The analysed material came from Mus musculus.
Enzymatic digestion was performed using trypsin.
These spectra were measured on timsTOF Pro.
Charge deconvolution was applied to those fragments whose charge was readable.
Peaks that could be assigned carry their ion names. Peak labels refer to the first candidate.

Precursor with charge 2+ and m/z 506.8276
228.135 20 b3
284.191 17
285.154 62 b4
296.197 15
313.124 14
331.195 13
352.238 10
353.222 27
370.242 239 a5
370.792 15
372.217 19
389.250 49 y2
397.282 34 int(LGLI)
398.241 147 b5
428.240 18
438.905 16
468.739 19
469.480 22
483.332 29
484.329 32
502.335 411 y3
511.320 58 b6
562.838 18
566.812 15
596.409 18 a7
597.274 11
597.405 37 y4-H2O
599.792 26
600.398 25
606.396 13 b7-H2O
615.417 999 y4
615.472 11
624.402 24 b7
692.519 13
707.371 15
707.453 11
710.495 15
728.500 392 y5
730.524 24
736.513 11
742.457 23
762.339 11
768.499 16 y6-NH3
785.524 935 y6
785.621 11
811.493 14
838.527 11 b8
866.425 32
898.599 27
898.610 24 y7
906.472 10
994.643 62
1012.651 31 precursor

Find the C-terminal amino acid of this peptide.
Arginine (R).

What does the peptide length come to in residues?
9 residues.

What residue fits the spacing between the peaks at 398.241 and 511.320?
It works out to 113.079, which fits leucine or isoleucine (L/I) (residue mass 113.084).

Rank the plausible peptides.
GGLGLILK[hydroxyisobutyryl]R - probable

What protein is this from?
26S proteasome non-ATPase regulatory subunit 10 (Psmd10, Q9Z2X2), residues 214 to 222.